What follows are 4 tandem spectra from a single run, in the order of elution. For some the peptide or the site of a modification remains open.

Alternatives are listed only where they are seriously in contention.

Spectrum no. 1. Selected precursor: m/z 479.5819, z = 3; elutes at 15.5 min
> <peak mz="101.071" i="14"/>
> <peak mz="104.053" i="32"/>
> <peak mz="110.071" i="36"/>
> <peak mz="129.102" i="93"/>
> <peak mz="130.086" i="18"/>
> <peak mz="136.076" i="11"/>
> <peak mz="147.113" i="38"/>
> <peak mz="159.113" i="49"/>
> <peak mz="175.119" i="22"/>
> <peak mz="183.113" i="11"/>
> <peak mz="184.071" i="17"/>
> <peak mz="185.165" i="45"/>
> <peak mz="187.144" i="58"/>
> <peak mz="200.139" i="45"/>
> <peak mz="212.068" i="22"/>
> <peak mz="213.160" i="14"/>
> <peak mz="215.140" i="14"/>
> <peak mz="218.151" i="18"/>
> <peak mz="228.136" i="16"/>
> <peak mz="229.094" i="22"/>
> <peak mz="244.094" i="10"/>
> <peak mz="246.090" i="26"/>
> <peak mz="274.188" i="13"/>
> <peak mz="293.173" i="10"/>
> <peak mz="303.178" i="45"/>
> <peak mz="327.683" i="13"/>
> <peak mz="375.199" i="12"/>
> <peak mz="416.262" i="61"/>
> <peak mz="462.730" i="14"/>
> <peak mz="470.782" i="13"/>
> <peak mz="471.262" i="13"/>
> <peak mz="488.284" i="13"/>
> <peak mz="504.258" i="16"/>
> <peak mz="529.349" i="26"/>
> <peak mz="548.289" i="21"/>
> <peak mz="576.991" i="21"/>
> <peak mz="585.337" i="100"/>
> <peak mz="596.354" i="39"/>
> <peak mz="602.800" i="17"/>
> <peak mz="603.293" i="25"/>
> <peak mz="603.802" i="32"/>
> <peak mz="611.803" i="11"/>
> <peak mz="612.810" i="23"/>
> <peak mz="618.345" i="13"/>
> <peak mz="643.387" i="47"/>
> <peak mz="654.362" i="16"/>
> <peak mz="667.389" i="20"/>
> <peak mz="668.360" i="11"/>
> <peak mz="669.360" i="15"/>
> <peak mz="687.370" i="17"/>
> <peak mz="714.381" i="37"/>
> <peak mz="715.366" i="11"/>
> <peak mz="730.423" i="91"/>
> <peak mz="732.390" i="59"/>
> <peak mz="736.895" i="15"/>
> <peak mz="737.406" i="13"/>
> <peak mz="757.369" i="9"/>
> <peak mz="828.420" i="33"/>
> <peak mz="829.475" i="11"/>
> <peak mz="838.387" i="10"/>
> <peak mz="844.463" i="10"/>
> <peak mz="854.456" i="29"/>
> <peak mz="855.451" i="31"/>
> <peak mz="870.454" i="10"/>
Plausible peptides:
#1 TLQSHLDMVHQK | leaning
Ion assignments:
> <peak mz="101.071" i="14"/> <immonium Q>
> <peak mz="104.053" i="32"/> <immonium M>
> <peak mz="110.071" i="36"/> <immonium H>
> <peak mz="129.102" i="93"/> <y1-H2O>
> <peak mz="130.086" i="18"/> <y1-NH3>
> <peak mz="136.076" i="11"/> <?>
> <peak mz="147.113" i="38"/> <y1>
> <peak mz="159.113" i="49"/> <?>
> <peak mz="175.119" i="22"/> <?>
> <peak mz="183.113" i="11"/> <?>
> <peak mz="184.071" i="17"/> <?>
> <peak mz="185.165" i="45"/> <?>
> <peak mz="187.144" i="58"/> <a2>
> <peak mz="200.139" i="45"/> <?>
> <peak mz="212.068" i="22"/> <?>
> <peak mz="213.160" i="14"/> <?>
> <peak mz="215.140" i="14"/> <b2>
> <peak mz="218.151" i="18"/> <?>
> <peak mz="228.136" i="16"/> <?>
> <peak mz="229.094" i="22"/> <?>
> <peak mz="244.094" i="10"/> <?>
> <peak mz="246.090" i="26"/> <?>
> <peak mz="274.188" i="13"/> <?>
> <peak mz="293.173" i="10"/> <?>
> <peak mz="303.178" i="45"/> <?>
> <peak mz="327.683" i="13"/> <?>
> <peak mz="375.199" i="12"/> <?>
> <peak mz="416.262" i="61"/> <?>
> <peak mz="462.730" i="14"/> <?>
> <peak mz="470.782" i="13"/> <?>
> <peak mz="471.262" i="13"/> <?>
> <peak mz="488.284" i="13"/> <?>
> <peak mz="504.258" i="16"/> <y8 2+>
> <peak mz="529.349" i="26"/> <?>
> <peak mz="548.289" i="21"/> <?>
> <peak mz="576.991" i="21"/> <?>
> <peak mz="585.337" i="100"/> <?>
> <peak mz="596.354" i="39"/> <?>
> <peak mz="602.800" i="17"/> <y10-H2O 2+>
> <peak mz="603.293" i="25"/> <y10-NH3 2+>
> <peak mz="603.802" i="32"/> <?>
> <peak mz="611.803" i="11"/> <y10 2+>
> <peak mz="612.810" i="23"/> <?>
> <peak mz="618.345" i="13"/> <?>
> <peak mz="643.387" i="47"/> <?>
> <peak mz="654.362" i="16"/> <?>
> <peak mz="667.389" i="20"/> <?>
> <peak mz="668.360" i="11"/> <?>
> <peak mz="669.360" i="15"/> <?>
> <peak mz="687.370" i="17"/> <?>
> <peak mz="714.381" i="37"/> <?>
> <peak mz="715.366" i="11"/> <?>
> <peak mz="730.423" i="91"/> <?>
> <peak mz="732.390" i="59"/> <?>
> <peak mz="736.895" i="15"/> <?>
> <peak mz="737.406" i="13"/> <?>
> <peak mz="757.369" i="9"/> <y6>
> <peak mz="828.420" i="33"/> <?>
> <peak mz="829.475" i="11"/> <?>
> <peak mz="838.387" i="10"/> <?>
> <peak mz="844.463" i="10"/> <?>
> <peak mz="854.456" i="29"/> <?>
> <peak mz="855.451" i="31"/> <?>
> <peak mz="870.454" i="10"/> <y7>

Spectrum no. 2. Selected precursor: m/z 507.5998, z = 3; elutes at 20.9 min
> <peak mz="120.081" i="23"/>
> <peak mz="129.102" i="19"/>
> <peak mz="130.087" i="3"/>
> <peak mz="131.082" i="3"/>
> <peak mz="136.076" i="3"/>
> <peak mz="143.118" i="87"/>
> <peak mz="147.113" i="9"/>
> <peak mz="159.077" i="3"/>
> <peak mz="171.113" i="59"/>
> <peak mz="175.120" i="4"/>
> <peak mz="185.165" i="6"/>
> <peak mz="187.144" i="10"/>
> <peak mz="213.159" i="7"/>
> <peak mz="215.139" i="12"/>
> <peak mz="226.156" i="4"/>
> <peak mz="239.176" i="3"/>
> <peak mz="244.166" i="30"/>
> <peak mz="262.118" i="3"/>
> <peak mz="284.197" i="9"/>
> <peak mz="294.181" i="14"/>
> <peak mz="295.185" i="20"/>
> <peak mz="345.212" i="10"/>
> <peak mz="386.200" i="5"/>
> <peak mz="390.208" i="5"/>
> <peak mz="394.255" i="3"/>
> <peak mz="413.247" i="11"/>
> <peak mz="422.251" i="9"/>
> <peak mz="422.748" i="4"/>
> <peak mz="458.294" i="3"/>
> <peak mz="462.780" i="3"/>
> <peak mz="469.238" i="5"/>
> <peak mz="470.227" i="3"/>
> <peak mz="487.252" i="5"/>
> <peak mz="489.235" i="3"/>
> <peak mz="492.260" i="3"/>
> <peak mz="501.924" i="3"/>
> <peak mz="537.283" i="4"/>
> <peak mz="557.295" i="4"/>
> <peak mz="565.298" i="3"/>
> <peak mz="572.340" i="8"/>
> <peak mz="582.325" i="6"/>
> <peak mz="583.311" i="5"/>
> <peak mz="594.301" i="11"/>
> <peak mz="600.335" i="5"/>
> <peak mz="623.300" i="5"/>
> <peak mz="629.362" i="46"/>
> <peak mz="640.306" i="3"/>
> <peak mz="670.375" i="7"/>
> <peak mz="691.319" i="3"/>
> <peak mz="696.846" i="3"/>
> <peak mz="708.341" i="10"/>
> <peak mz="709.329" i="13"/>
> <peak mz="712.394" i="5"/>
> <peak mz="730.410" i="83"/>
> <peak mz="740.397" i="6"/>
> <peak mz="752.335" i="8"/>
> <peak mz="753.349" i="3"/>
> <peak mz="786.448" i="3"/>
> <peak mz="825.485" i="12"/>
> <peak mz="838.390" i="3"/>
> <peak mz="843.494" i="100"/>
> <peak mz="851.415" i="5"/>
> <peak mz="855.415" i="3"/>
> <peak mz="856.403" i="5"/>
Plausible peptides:
#1 KLDAELVEMKNCK | fairly confident
Ion assignments:
> <peak mz="120.081" i="23"/> <?>
> <peak mz="129.102" i="19"/> <y1-H2O>
> <peak mz="130.087" i="3"/> <y1-NH3>
> <peak mz="131.082" i="3"/> <?>
> <peak mz="136.076" i="3"/> <?>
> <peak mz="143.118" i="87"/> <?>
> <peak mz="147.113" i="9"/> <y1>
> <peak mz="159.077" i="3"/> <?>
> <peak mz="171.113" i="59"/> <?>
> <peak mz="175.120" i="4"/> <?>
> <peak mz="185.165" i="6"/> <?>
> <peak mz="187.144" i="10"/> <?>
> <peak mz="213.159" i="7"/> <?>
> <peak mz="215.139" i="12"/> <?>
> <peak mz="226.156" i="4"/> <?>
> <peak mz="239.176" i="3"/> <?>
> <peak mz="244.166" i="30"/> <?>
> <peak mz="262.118" i="3"/> <?>
> <peak mz="284.197" i="9"/> <?>
> <peak mz="294.181" i="14"/> <?>
> <peak mz="295.185" i="20"/> <?>
> <peak mz="345.212" i="10"/> <?>
> <peak mz="386.200" i="5"/> <?>
> <peak mz="390.208" i="5"/> <?>
> <peak mz="394.255" i="3"/> <?>
> <peak mz="413.247" i="11"/> <?>
> <peak mz="422.251" i="9"/> <?>
> <peak mz="422.748" i="4"/> <?>
> <peak mz="458.294" i="3"/> <?>
> <peak mz="462.780" i="3"/> <?>
> <peak mz="469.238" i="5"/> <?>
> <peak mz="470.227" i="3"/> <?>
> <peak mz="487.252" i="5"/> <?>
> <peak mz="489.235" i="3"/> <?>
> <peak mz="492.260" i="3"/> <y4>
> <peak mz="501.924" i="3"/> <precursor-NH3 3+>
> <peak mz="537.283" i="4"/> <?>
> <peak mz="557.295" i="4"/> <b5>
> <peak mz="565.298" i="3"/> <?>
> <peak mz="572.340" i="8"/> <?>
> <peak mz="582.325" i="6"/> <?>
> <peak mz="583.311" i="5"/> <?>
> <peak mz="594.301" i="11"/> <?>
> <peak mz="600.335" i="5"/> <?>
> <peak mz="623.300" i="5"/> <y5>
> <peak mz="629.362" i="46"/> <?>
> <peak mz="640.306" i="3"/> <y11 2+>
> <peak mz="670.375" i="7"/> <b6>
> <peak mz="691.319" i="3"/> <?>
> <peak mz="696.846" i="3"/> <y12 2+>
> <peak mz="708.341" i="10"/> <?>
> <peak mz="709.329" i="13"/> <?>
> <peak mz="712.394" i="5"/> <?>
> <peak mz="730.410" i="83"/> <?>
> <peak mz="740.397" i="6"/> <?>
> <peak mz="752.335" i="8"/> <y6>
> <peak mz="753.349" i="3"/> <?>
> <peak mz="786.448" i="3"/> <?>
> <peak mz="825.485" i="12"/> <?>
> <peak mz="838.390" i="3"/> <?>
> <peak mz="843.494" i="100"/> <?>
> <peak mz="851.415" i="5"/> <y7>
> <peak mz="855.415" i="3"/> <?>
> <peak mz="856.403" i="5"/> <?>

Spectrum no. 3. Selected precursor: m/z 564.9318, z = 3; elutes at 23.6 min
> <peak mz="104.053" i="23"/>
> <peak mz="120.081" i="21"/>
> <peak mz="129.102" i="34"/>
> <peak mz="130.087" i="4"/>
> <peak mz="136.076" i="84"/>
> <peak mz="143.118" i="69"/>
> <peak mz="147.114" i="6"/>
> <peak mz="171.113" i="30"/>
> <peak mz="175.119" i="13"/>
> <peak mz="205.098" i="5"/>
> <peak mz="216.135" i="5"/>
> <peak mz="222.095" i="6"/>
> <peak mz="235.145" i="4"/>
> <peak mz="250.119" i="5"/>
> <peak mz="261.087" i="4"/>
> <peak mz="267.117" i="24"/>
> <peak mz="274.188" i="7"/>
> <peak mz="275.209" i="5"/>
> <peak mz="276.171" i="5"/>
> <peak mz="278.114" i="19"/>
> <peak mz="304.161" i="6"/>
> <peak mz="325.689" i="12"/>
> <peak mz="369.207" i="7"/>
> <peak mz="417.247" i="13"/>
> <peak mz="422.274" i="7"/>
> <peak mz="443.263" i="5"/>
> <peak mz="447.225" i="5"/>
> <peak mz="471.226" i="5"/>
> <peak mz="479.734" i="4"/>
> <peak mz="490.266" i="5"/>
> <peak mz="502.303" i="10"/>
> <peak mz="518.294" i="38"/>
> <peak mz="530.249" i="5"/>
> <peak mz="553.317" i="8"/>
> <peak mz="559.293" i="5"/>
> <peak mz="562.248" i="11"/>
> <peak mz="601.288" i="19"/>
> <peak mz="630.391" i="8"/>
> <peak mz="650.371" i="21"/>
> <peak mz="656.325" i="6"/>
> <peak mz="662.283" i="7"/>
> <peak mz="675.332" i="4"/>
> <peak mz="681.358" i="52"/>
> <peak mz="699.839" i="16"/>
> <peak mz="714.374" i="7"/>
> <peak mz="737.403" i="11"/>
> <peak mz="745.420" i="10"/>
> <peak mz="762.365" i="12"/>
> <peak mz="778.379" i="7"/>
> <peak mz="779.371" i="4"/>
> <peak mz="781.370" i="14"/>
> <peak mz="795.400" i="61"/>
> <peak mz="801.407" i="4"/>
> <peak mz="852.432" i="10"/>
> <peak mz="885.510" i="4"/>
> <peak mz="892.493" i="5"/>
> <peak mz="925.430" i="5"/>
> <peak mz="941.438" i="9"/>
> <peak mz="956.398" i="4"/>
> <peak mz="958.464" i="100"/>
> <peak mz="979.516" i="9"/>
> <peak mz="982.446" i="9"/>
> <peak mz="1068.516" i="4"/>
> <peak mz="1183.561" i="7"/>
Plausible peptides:
#1 MYSKDCLDSPMFKK | fairly confident
Ion assignments:
> <peak mz="104.053" i="23"/> <immonium M>
> <peak mz="120.081" i="21"/> <immonium F>
> <peak mz="129.102" i="34"/> <y1-H2O>
> <peak mz="130.087" i="4"/> <y1-NH3>
> <peak mz="136.076" i="84"/> <immonium Y>
> <peak mz="143.118" i="69"/> <?>
> <peak mz="147.114" i="6"/> <y1>
> <peak mz="171.113" i="30"/> <?>
> <peak mz="175.119" i="13"/> <?>
> <peak mz="205.098" i="5"/> <?>
> <peak mz="216.135" i="5"/> <?>
> <peak mz="222.095" i="6"/> <?>
> <peak mz="235.145" i="4"/> <?>
> <peak mz="250.119" i="5"/> <?>
> <peak mz="261.087" i="4"/> <?>
> <peak mz="267.117" i="24"/> <a2>
> <peak mz="274.188" i="7"/> <?>
> <peak mz="275.209" i="5"/> <y2>
> <peak mz="276.171" i="5"/> <?>
> <peak mz="278.114" i="19"/> <?>
> <peak mz="304.161" i="6"/> <?>
> <peak mz="325.689" i="12"/> <y5 2+>
> <peak mz="369.207" i="7"/> <y6 2+>
> <peak mz="417.247" i="13"/> <?>
> <peak mz="422.274" i="7"/> <y3>
> <peak mz="443.263" i="5"/> <?>
> <peak mz="447.225" i="5"/> <?>
> <peak mz="471.226" i="5"/> <?>
> <peak mz="479.734" i="4"/> <?>
> <peak mz="490.266" i="5"/> <?>
> <peak mz="502.303" i="10"/> <?>
> <peak mz="518.294" i="38"/> <?>
> <peak mz="530.249" i="5"/> <?>
> <peak mz="553.317" i="8"/> <y4>
> <peak mz="559.293" i="5"/> <?>
> <peak mz="562.248" i="11"/> <?>
> <peak mz="601.288" i="19"/> <?>
> <peak mz="630.391" i="8"/> <?>
> <peak mz="650.371" i="21"/> <y5>
> <peak mz="656.325" i="6"/> <y11 2+>
> <peak mz="662.283" i="7"/> <?>
> <peak mz="675.332" i="4"/> <?>
> <peak mz="681.358" i="52"/> <?>
> <peak mz="699.839" i="16"/> <y12 2+>
> <peak mz="714.374" i="7"/> <?>
> <peak mz="737.403" i="11"/> <y6>
> <peak mz="745.420" i="10"/> <?>
> <peak mz="762.365" i="12"/> <?>
> <peak mz="778.379" i="7"/> <?>
> <peak mz="779.371" i="4"/> <?>
> <peak mz="781.370" i="14"/> <y13 2+>
> <peak mz="795.400" i="61"/> <?>
> <peak mz="801.407" i="4"/> <?>
> <peak mz="852.432" i="10"/> <y7>
> <peak mz="885.510" i="4"/> <?>
> <peak mz="892.493" i="5"/> <?>
> <peak mz="925.430" i="5"/> <?>
> <peak mz="941.438" i="9"/> <?>
> <peak mz="956.398" i="4"/> <b8>
> <peak mz="958.464" i="100"/> <?>
> <peak mz="979.516" i="9"/> <?>
> <peak mz="982.446" i="9"/> <?>
> <peak mz="1068.516" i="4"/> <y9>
> <peak mz="1183.561" i="7"/> <y10>

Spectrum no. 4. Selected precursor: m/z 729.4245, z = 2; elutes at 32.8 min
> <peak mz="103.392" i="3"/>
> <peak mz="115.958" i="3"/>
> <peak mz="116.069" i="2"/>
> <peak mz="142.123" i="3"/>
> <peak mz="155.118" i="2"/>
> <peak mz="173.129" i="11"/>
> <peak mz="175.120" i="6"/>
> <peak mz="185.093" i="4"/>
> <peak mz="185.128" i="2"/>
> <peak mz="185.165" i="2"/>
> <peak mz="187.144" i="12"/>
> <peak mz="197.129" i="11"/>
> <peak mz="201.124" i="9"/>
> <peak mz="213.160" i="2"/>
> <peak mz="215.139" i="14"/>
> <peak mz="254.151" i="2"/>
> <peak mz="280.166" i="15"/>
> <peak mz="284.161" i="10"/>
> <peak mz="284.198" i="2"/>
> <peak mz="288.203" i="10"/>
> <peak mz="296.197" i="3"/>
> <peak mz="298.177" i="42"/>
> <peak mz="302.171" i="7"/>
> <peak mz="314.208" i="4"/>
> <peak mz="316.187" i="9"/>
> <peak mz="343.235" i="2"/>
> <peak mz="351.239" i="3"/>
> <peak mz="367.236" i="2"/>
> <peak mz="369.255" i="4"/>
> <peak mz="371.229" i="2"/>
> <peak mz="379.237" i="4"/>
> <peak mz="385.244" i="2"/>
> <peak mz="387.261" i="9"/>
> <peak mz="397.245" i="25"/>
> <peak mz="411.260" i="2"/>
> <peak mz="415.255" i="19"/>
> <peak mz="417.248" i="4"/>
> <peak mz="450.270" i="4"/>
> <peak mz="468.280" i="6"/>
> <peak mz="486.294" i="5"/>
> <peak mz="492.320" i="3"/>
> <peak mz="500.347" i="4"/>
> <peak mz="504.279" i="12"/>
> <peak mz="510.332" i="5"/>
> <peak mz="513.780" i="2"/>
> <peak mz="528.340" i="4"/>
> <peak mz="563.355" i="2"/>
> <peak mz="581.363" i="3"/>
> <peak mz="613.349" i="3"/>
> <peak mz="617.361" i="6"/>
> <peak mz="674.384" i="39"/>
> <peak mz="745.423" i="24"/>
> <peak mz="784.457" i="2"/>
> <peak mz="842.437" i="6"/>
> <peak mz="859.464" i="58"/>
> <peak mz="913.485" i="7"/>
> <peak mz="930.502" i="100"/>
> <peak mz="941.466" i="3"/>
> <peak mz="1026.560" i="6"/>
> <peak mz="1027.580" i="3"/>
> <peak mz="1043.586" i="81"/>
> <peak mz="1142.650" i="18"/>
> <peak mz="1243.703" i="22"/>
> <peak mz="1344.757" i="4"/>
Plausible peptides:
#1 ITTVLANAGLSELR | confident
Theoretical neutral mass: 1456.8249 Da; Matched intensity: 88%
Ion assignments:
> <peak mz="103.392" i="3"/> <?>
> <peak mz="115.958" i="3"/> <?>
> <peak mz="116.069" i="2"/> <?>
> <peak mz="142.123" i="3"/> <?>
> <peak mz="155.118" i="2"/> <?>
> <peak mz="173.129" i="11"/> <int(TV-CO)>
> <peak mz="175.120" i="6"/> <y1>
> <peak mz="185.093" i="4"/> <?>
> <peak mz="185.128" i="2"/> <int(LA)>
> <peak mz="185.165" i="2"/> <int(VL-CO)>
> <peak mz="187.144" i="12"/> <a2>
> <peak mz="197.129" i="11"/> <b2-H2O>
> <peak mz="201.124" i="9"/> <int(TV)>
> <peak mz="213.160" i="2"/> <int(VL)>
> <peak mz="215.139" i="14"/> <b2>
> <peak mz="254.151" i="2"/> <?>
> <peak mz="280.166" i="15"/> <?>
> <peak mz="284.161" i="10"/> <int(TTV-H2O)>
> <peak mz="284.198" i="2"/> <int(VLA)>
> <peak mz="288.203" i="10"/> <y2>
> <peak mz="296.197" i="3"/> <int(TVL-H2O)>
> <peak mz="298.177" i="42"/> <b3-H2O>
> <peak mz="302.171" i="7"/> <int(TTV)>
> <peak mz="314.208" i="4"/> <int(TVL)>
> <peak mz="316.187" i="9"/> <b3>
> <peak mz="343.235" i="2"/> <?>
> <peak mz="351.239" i="3"/> <?>
> <peak mz="367.236" i="2"/> <?>
> <peak mz="369.255" i="4"/> <?>
> <peak mz="371.229" i="2"/> <?>
> <peak mz="379.237" i="4"/> <?>
> <peak mz="385.244" i="2"/> <int(TVLA)>
> <peak mz="387.261" i="9"/> <a4>
> <peak mz="397.245" i="25"/> <b4-H2O>
> <peak mz="411.260" i="2"/> <?>
> <peak mz="415.255" i="19"/> <b4>
> <peak mz="417.248" i="4"/> <y3>
> <peak mz="450.270" i="4"/> <?>
> <peak mz="468.280" i="6"/> <?>
> <peak mz="486.294" i="5"/> <?>
> <peak mz="492.320" i="3"/> <?>
> <peak mz="500.347" i="4"/> <a5>
> <peak mz="504.279" i="12"/> <y4>
> <peak mz="510.332" i="5"/> <b5-H2O>
> <peak mz="513.780" i="2"/> <y10-NH3 2+>
> <peak mz="528.340" i="4"/> <b5>
> <peak mz="563.355" i="2"/> <?>
> <peak mz="581.363" i="3"/> <b6-H2O>
> <peak mz="613.349" i="3"/> <y12-H2O 2+>
> <peak mz="617.361" i="6"/> <y5>
> <peak mz="674.384" i="39"/> <y6>
> <peak mz="745.423" i="24"/> <y7>
> <peak mz="784.457" i="2"/> <b8>
> <peak mz="842.437" i="6"/> <y8-NH3>
> <peak mz="859.464" i="58"/> <y8>
> <peak mz="913.485" i="7"/> <?>
> <peak mz="930.502" i="100"/> <y9>
> <peak mz="941.466" i="3"/> <?>
> <peak mz="1026.560" i="6"/> <y10-NH3>
> <peak mz="1027.580" i="3"/> <?>
> <peak mz="1043.586" i="81"/> <y10>
> <peak mz="1142.650" i="18"/> <y11>
> <peak mz="1243.703" i="22"/> <y12>
> <peak mz="1344.757" i="4"/> <y13>

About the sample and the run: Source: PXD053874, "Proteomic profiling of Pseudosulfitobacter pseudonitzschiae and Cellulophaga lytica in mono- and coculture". Species in the dataset: Cellulophaga lytica and Pseudosulfitobacter pseudonitzschiae. Recorded for this sample: material: cells from agar colonies; medium: RMAR agar (1.2% agar). The digestion used trypsin. Instrument: Orbitrap Exploris 480 (fragmentation by HCD).